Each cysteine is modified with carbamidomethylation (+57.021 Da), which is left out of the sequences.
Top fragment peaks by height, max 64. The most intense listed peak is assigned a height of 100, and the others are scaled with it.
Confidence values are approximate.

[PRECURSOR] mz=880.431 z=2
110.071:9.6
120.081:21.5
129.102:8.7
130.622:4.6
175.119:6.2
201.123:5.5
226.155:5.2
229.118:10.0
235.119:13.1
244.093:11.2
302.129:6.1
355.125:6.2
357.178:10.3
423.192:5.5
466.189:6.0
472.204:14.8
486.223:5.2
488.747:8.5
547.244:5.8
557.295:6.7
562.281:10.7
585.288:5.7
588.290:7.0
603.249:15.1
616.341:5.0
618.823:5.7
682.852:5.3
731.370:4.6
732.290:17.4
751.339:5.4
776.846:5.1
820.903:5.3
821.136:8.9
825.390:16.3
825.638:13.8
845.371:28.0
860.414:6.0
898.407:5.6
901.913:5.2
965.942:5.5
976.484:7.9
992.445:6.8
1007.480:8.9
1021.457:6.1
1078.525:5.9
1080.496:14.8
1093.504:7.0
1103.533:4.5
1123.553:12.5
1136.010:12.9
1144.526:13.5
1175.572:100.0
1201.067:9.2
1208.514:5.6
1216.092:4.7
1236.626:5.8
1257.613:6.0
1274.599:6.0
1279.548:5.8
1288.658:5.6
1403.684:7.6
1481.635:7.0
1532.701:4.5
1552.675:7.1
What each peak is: 120.08 [immonium F]; 175.12 [y1]; 201.12 [a2]; 229.12 [b2]; 357.18 [b3]; 472.20 [b4]; 486.22 [internal-EQDL]; 557.30 [a5]; 585.29 [b5]; 588.29 [y11²⁺]; 616.34 [y6]; 731.37 [y7]; 860.41 [y8]; 1007.48 [y9]; 1078.53 [y10]; 1144.53 [b10]; 1175.57 [y11]; 1257.61 [b11]; 1288.66 [y12]; 1403.68 [y13]
Match: VEQDLPAFEDLEGAAR
Posterior probability: 99%
Molecular formula: C76H118N20O28
Theoretical neutral mass: 1758.8424 Da
Explained intensity: 41%
Bonds covered: 11 of 15
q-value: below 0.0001
Protein match: Prolyl 4-hydroxylase subunit alpha-3 (P4ha3, Q6W3F0)
Location: 121-136
Taxon: Mus musculus
Observed mass: 1758.847 Da
Order not shown by the fragments: V1-E2, E12-A15

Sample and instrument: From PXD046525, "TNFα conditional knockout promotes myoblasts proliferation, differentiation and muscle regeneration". The sample analysed here came from Mus musculus. Sample conditions: material: primary myoblasts; genotype: floxed control (Tnf flox); time: 2 days differentiation; extract: cytoplasmic protein fraction. Protein cleavage by trypsin. The mass spectrometer used was Orbitrap Exploris 480, with HCD as the fragmentation method.